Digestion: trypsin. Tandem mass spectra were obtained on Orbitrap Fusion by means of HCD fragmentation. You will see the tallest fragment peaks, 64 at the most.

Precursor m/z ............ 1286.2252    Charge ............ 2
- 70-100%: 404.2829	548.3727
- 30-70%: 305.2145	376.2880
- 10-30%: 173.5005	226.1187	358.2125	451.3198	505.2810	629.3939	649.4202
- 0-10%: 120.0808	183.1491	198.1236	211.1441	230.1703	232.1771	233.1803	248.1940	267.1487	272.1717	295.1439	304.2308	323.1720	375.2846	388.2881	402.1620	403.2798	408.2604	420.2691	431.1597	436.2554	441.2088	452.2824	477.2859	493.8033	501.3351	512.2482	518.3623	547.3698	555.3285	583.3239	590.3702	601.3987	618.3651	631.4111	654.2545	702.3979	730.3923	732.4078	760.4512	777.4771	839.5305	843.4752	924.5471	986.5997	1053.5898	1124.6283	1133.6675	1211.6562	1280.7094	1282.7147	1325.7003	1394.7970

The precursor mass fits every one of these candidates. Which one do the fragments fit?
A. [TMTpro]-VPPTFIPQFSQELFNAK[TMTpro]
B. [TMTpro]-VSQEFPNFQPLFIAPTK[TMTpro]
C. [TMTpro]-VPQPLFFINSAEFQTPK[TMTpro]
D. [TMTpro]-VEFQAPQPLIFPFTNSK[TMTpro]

C, [TMTpro]-VPQPLFFINSAEFQTPK[TMTpro]. Per candidate, the matched b and y ions number 3 for A, 3 for B, 15 for C and 2 for D.

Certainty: very high, 99%
What each peak is: 120.0808 -> imm(F), 183.1491 -> int. PL-CO, 198.1236 -> int. PQ-CO, 211.1441 -> int. PL, 226.1187 -> int. PQ, 267.1487 -> int. FF-CO, 295.1439 -> int. FF, 305.2145 -> intact tag, 323.1720 -> int. PQP, 358.2125 -> int. PLF, 376.2880 -> a1+, 402.1620 -> int. NSAE, 404.2829 -> b1+, 436.2554 -> int. PQPL, 451.3198 -> y1+, 501.3351 -> b2+, 505.2810 -> int. PLFF, 548.3727 -> y2+, 583.3239 -> int. PQPLF, 601.3987 -> a3+, 618.3651 -> int. PLFFI, 629.3939 -> b3+, 631.4111 -> y3-H2O+, 649.4202 -> y3+, 730.3923 -> int. PQPLFF, 732.4078 -> int. PLFFIN, 760.4512 -> y4-NH3+, 777.4771 -> y4+, 839.5305 -> b5+, 924.5471 -> y5+, 986.5997 -> b6+, 1053.5898 -> y6+, 1124.6283 -> y7+, 1133.6675 -> b7+, 1211.6562 -> y8+, 1325.7003 -> y9+